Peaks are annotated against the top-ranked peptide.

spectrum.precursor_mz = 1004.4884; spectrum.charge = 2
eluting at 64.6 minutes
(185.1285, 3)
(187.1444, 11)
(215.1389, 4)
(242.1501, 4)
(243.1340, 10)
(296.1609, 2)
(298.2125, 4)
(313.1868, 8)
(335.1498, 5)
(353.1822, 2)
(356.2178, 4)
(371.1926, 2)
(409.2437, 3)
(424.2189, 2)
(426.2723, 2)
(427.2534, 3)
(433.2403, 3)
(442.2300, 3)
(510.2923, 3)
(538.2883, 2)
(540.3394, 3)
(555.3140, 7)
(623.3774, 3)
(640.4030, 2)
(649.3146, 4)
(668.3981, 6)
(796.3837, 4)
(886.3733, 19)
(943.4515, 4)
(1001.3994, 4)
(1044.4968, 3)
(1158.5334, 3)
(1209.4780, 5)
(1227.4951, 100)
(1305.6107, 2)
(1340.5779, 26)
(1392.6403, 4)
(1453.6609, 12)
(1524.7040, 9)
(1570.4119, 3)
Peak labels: 335.1498 is y2, 886.3733 is y7, 1001.3994 is y8, 1227.4951 is y10, 1340.5779 is y11, 1453.6609 is y12, 1524.7040 is y13, 243.1340 is b2, 356.2178 is b3, 555.3140 is b5, 668.3981 is b6, 1209.4780 is y10-H2O, 538.2883 is b5-NH3, 215.1389 is a2, 640.4030 is a6, 185.1285 is internal AL, 242.1501 is internal LQ, 298.2125 is internal ALL, 313.1868 is internal LQA, 353.1822 is internal ELQ-H2O, 371.1926 is internal ELQ, 426.2723 is internal LQAL, 442.2300 is internal ELQA
Assignment: LELQALLPEDTGTYEC(cam)R (confidence 99%)
Chemical formula: C86H138N22O31S
Intensity explained: 80%
Backbone bonds with an ion: 9 of 16
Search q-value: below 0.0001
Observed mass: 2006.962 Da
Residues whose order the peaks leave open: L1-E2, P8-E9, T11-E15, C16-R17

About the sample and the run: The material is from Schistosoma mansoni. The sample: material: esophageal fragment; time: adult, 45 days after mouse infection. Digestion of the proteins employed trypsin.